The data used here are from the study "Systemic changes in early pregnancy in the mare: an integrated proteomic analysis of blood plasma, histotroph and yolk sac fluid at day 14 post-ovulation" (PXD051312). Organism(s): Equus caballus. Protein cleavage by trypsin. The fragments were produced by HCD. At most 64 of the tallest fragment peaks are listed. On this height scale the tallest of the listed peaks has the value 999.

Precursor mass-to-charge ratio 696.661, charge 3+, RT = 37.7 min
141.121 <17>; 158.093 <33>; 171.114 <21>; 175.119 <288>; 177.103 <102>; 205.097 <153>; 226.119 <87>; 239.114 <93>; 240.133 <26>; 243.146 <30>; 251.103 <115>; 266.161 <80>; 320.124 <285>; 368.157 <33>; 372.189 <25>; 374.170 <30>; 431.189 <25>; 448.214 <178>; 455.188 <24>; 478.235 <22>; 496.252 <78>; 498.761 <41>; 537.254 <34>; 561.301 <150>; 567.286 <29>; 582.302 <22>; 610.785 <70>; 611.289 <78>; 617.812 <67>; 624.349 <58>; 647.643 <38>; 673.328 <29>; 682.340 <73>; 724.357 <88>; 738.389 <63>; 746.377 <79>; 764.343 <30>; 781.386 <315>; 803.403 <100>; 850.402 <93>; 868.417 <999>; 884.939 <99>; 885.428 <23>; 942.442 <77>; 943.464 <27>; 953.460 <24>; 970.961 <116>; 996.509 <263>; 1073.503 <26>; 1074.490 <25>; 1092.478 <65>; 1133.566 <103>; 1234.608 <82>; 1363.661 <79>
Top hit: FGDYNKETHKSGYLGSER [0.99]
Calculated mass: 2086.9708 Da | Share of listed intensity explained: 89% | Bonds covered: 15 of 17 | Taxon: Equus caballus | Neutral mass: 2086.961 Da | Residues whose order the peaks leave open: G15-E17
Labelled peaks:
158.093,y1-NH3
171.114,internal-LG
175.119,y1
177.103,a2
205.097,b2
239.114,internal-TH
243.146,internal-NK
266.161,internal-HK
320.124,b3
368.157,internal-ETH
372.189,internal-NKE
374.170,y3-NH3
431.189,y4-NH3
448.214,y4
496.252,internal-KETH
498.761,y9 2+
561.301,y5
567.286,y10 2+
610.785,b10 2+
611.289,b10 2+ M+1
617.812,y11 2+
647.643,y17 3+
673.328,y12-H2O 2+
682.340,y12 2+
724.357,y6
746.377,y13 2+
764.343,b13 2+
781.386,y7
803.403,y14 2+
850.402,y8-H2O
868.417,y8
884.939,y15 2+
942.442,y16 2+
970.961,y17 2+
996.509,y9
1092.478,b9
1133.566,y10
1234.608,y11
1363.661,y12